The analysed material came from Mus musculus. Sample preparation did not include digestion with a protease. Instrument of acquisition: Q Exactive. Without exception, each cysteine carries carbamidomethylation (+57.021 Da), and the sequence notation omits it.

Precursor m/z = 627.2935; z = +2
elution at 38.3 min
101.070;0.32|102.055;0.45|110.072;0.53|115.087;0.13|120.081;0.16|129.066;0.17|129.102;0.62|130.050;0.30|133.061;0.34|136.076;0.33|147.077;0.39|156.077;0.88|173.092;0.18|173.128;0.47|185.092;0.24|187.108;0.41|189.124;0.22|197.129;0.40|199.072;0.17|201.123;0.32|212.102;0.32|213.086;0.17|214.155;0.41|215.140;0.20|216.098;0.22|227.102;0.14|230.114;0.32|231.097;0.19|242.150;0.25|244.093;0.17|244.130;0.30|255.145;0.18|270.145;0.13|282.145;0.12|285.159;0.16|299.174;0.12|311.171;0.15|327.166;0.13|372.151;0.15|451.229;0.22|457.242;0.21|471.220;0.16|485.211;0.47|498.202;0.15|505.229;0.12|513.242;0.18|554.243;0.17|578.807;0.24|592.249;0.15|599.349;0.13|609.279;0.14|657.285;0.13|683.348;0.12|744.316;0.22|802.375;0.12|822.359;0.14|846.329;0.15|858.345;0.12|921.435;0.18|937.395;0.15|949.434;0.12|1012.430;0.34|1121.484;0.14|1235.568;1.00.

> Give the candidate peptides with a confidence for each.
QLGPNSGEVESH (0.99)

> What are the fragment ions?
y1 = 156.077, y3 = 372.151, y4 = 471.220, y6 = 657.285, y7 = 744.316, y10 = 1012.430, b2 = 242.150, b3 = 299.174, y9-H2O = 937.395, y10-NH3^2 = 498.202, b3-NH3 = 282.145, a1 = 101.070, a2 = 214.155, Imm-E = 102.055, Imm-H = 110.072

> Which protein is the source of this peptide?
Apolipoprotein A-IV (Apoa4, P06728), residues 328 to 339.